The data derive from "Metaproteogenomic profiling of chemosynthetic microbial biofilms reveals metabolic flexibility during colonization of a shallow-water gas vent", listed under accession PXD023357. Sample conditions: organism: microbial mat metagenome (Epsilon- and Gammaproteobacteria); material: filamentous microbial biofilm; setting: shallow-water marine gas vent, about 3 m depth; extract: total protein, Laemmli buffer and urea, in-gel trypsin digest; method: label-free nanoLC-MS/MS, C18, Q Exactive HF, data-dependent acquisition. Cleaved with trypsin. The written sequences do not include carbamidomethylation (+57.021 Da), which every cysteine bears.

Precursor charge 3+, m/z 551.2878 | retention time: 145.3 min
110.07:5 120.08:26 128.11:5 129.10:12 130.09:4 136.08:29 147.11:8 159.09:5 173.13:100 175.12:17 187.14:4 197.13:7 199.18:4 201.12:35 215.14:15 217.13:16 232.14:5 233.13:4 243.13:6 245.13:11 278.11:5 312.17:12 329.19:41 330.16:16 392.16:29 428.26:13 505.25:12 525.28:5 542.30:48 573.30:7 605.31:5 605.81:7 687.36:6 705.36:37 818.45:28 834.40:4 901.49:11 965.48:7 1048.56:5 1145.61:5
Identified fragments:
175.12 y1 +R
232.14 y2 +G
329.19 y3 +P
428.26 y4 +V
542.30 y5 +N
705.36 y6 +Y
818.45 y7 +L
965.48 y8 +M(ox)
605.31 y10^2 +PF
330.16 b3 +SVE(me)
687.36 b6 +LPF
834.40 b7 +M(ox)
312.17 y3-NH3
525.28 y5-NH3
901.49 y8-CH4SO
1048.56 y9-CH4SO
1145.61 y10-CH4SO
573.30 y10-CH4SO^2
197.13 int(VP)
215.14 int(VE(me)-CO)
217.13 int(PF-CO)
243.13 int(VE(me))
245.13 int(PF)
278.11 int(YN)
392.16 int(PFM(ox))
505.25 int(LPFM(ox))
120.08 immonium F
136.08 immonium Y
605.81 y10^2 13C
ID: SVE(me)LPFM(ox)LYNVPGR
Certainty: very low, 35%
Measured neutral mass: 1650.842 Da